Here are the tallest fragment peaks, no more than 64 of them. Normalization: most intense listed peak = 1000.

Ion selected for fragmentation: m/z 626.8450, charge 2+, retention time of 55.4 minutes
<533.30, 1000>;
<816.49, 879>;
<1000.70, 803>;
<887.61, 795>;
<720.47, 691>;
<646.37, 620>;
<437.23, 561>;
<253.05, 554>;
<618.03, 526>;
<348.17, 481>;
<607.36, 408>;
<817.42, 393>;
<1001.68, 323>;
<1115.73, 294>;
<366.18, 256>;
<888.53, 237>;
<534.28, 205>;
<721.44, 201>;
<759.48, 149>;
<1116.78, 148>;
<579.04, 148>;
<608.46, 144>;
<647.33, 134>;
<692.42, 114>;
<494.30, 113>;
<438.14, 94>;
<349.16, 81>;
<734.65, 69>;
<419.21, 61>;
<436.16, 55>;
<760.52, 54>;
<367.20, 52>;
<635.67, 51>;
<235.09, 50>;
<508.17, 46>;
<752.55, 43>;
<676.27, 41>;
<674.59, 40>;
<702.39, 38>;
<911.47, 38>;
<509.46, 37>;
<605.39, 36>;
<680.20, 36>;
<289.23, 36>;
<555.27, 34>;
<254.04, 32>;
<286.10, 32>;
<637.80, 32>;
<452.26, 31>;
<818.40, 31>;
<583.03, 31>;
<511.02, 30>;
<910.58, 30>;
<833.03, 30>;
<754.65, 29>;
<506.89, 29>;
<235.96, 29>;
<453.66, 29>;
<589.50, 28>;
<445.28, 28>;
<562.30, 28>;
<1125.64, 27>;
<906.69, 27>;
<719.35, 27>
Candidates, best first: {"HDLAGLLPFGGR": "99%"}
PTMs: none; Calculated monoisotopic mass: 1251.6724 Da; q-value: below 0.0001; Neutral mass: 1251.675 Da; Order taken from the database: G10-R12
Explained peaks: 289.23 y_3+; 436.16 y_4+; 533.30 y_5+; 646.37 y_6+; 759.48 y_7+; 816.49 y_8+; 887.61 y_9+; 1000.70 y_10+; 1115.73 y_11+; 253.05 b_2+; 366.18 b_3+; 437.23 b_4+; 494.30 b_5+; 607.36 b_6+; 720.47 b_7+; 235.09 b_2-H2O+; 348.17 b_3-H2O+; 702.39 b_7-H2O+; 692.42 a_7+; 618.03 precursor-H2O++; 367.20 b_3+ iso1; 438.14 b_4+ iso1; 534.28 y_5+ iso1; 608.46 b_6+ iso1; 647.33 y_6+ iso1; 721.44 b_7+ iso1; 760.52 y_7+ iso1; 888.53 y_9+ iso1; 1001.68 y_10+ iso1; 1116.78 y_11+ iso1

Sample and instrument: The sample is from Cutibacterium granulosum DSM 20700. The digest was prepared with trypsin. Note that the data were acquired on Orbitrap Fusion Lumos with CID fragmentation. The fragment scans are low resolution (about ±0.5 m/z).